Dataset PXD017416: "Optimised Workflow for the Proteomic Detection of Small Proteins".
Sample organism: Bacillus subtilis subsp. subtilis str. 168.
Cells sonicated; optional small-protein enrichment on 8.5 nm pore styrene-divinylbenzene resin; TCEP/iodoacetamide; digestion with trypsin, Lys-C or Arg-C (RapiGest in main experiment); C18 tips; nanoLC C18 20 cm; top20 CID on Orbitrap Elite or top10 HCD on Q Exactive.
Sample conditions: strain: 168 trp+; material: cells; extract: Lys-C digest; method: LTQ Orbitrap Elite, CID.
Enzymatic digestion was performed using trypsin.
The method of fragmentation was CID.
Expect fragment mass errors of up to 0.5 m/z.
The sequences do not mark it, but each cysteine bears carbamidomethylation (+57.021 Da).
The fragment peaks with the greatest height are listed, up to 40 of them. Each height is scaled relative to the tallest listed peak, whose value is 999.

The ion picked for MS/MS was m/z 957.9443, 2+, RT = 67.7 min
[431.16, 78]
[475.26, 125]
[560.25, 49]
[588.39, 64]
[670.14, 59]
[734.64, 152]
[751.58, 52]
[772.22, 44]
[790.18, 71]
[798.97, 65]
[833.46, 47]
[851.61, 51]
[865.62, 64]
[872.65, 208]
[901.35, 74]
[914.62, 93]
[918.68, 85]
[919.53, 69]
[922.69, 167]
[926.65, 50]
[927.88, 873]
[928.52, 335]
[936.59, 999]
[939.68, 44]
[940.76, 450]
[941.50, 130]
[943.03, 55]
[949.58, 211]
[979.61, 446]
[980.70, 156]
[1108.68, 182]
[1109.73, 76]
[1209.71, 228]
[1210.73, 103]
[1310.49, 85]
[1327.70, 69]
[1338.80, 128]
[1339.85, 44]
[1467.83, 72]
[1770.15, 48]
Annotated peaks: 475.26 -> y4; 588.39 -> y5 +I; 751.58 -> y6 +Y; 865.62 -> y7 +N; 922.69 -> y8 +G; 979.61 -> y9 +G; 1108.68 -> y10 +E; 1209.71 -> y11 +T; 1338.80 -> y12 +E; 670.14 -> y12^2; 1467.83 -> y13 +E; 734.64 -> y13^2; 798.97 -> y14^2 +E; 872.65 -> y15^2 +F; 936.59 -> b7; 1327.70 -> b11; 431.16 -> b3-NH3; 560.25 -> b4-NH3; 1310.49 -> b11-NH3; 980.70 -> y9 M+1; 1109.73 -> y10 M+1; 1210.73 -> y11 M+1; 1339.85 -> y12 M+1
Peptide matches:
#1 (+43.01)-QFEEETEGGNYITARK	75%
#2 other	25%
Neutral mass: 1913.874 Da